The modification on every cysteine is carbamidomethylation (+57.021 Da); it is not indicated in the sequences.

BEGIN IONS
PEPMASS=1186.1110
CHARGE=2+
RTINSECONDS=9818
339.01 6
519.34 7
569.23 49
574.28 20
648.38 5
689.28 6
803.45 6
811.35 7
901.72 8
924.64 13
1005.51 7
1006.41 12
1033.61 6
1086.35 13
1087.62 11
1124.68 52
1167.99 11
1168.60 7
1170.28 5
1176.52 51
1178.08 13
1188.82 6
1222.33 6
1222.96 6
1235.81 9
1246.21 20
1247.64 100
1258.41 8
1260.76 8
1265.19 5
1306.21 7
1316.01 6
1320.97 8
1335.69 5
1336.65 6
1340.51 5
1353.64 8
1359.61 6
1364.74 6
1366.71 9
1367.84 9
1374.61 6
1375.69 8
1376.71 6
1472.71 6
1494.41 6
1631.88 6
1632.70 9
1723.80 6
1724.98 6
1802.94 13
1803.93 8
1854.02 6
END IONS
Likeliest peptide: AERPDLITLDLEMPEEWGTR, probability 0.90
Chemical formula: C103H163N27O35S | Matched intensity: 44% | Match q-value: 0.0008 | From protein: Response regulator receiver protein (dsmv_0147, S7TTL2) | Position in protein: 44-63 | Taxon: Desulfococcus multivorans | Measured neutral mass: 2370.207 Da | Order not shown by the fragments: A1-E2, R3-D5, L6-D10, L11-E12, M13-E15, W17-R20
Peak assignments: y4 at 519.34, y5 at 648.38, y8 at 1005.51, y10 at 1247.64, y15 at 1802.94, y18++ at 1086.35, b5 at 569.23, b10 at 1124.68, b12 at 1366.71, b15 at 1723.80, b12 13C at 1367.84, b15 13C at 1724.98, y15 13C at 1803.93

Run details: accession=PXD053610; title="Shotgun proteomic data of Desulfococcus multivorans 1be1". The sample under study is from Desulfococcus multivorans DSM 2059. Proteogenomic study of how Desulfobacteraceae sulfate-reducing bacteria achieve nutritional versatility. Desulfococcus multivorans 1be1 was grown on many single substrates (17 conditions), and whole-cell soluble proteomes from three biological replicates per substrate were profiled by shotgun LC-MS/MS to find substrate-specific and constitutive proteins. Experimental condition: strain: 1be1 (DSM 2059); material: cells; extract: whole-cell lysate, tryptic digest (soluble proteins, shotgun). Digestion was done with trypsin. These spectra were measured on Bruker Daltonics amaZon series. MS2 resolution: low (0.5 m/z tolerance).